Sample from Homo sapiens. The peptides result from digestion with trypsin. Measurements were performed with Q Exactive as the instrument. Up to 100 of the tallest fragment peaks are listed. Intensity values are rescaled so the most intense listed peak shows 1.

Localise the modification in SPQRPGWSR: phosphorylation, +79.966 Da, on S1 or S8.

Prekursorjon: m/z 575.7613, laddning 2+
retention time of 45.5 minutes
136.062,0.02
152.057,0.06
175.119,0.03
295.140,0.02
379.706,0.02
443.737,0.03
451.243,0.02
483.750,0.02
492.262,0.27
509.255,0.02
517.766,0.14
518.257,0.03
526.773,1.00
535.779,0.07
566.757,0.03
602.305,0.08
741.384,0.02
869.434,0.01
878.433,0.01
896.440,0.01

Assigned site S1: S(+79.97)PQRPGWSR. Take y(7) 2+ at 443.737, y(8) 2+ at 492.262 and y(5) at 602.305: this evidence fits S1 and not S8.

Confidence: 99%
Marked peaks:
  175.119 y(1)
  295.140 b(3)-H3PO4
  379.706 y(6) 2+
  443.737 y(7) 2+
  451.243 b(4)-H3PO4
  483.750 y(8)-NH3 2+
  492.262 y(8) 2+
  526.773 prec-H3PO4 2+
  566.757 prec-H2O 2+
  602.305 y(5)
  741.384 y(6)-NH3
  869.434 y(7)-NH3
  878.433 b(8)-H3PO4